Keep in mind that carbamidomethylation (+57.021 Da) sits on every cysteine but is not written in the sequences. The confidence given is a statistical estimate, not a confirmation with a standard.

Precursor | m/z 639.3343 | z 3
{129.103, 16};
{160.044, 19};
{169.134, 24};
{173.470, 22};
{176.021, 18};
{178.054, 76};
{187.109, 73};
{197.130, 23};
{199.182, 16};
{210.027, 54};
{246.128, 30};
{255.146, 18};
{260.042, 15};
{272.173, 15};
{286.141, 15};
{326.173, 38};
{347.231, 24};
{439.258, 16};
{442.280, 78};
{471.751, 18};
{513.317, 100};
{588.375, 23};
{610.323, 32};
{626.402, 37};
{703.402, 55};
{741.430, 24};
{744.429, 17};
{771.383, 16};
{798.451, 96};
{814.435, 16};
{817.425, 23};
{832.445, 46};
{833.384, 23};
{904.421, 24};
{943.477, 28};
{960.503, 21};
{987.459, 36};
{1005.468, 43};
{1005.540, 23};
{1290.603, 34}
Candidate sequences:
- TDYRPAEATLGDIAGLPR 0.99
PTMs: none
Formula: C83H134N24O28
Explained intensity: 41%
Neutral mass: 1914.981 Da
Labelled peaks:
{129.103, 16} <n/a>;
{160.044, 19} <n/a>;
{169.134, 24} <n/a>;
{173.470, 22} <n/a>;
{176.021, 18} <n/a>;
{178.054, 76} <n/a>;
{187.109, 73} <n/a>;
{197.130, 23} <n/a>;
{199.182, 16} <n/a>;
{210.027, 54} <n/a>;
{246.128, 30} <n/a>;
{255.146, 18} <y2-NH3>;
{260.042, 15} <n/a>;
{272.173, 15} <y2>;
{286.141, 15} <int. LGD>;
{326.173, 38} <n/a>;
{347.231, 24} <n/a>;
{439.258, 16} <n/a>;
{442.280, 78} <y4>;
{471.751, 18} <n/a>;
{513.317, 100} <y5>;
{588.375, 23} <n/a>;
{610.323, 32} <n/a>;
{626.402, 37} <y6>;
{703.402, 55} <n/a>;
{741.430, 24} <y7>;
{744.429, 17} <n/a>;
{771.383, 16} <n/a>;
{798.451, 96} <y8>;
{814.435, 16} <n/a>;
{817.425, 23} <n/a>;
{832.445, 46} <n/a>;
{833.384, 23} <b7>;
{904.421, 24} <b8>;
{943.477, 28} <n/a>;
{960.503, 21} <n/a>;
{987.459, 36} <b9-H2O>;
{1005.468, 43} <b9>;
{1005.540, 23} <n/a>;
{1290.603, 34} <b12>

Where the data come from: The sample was obtained from Candidatus Kuenenia stuttgartensis. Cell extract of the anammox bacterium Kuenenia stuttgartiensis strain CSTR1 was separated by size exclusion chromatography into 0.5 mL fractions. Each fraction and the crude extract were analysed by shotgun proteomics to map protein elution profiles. Digestion protease: trypsin. These are HCD spectra acquired on Orbitrap Fusion.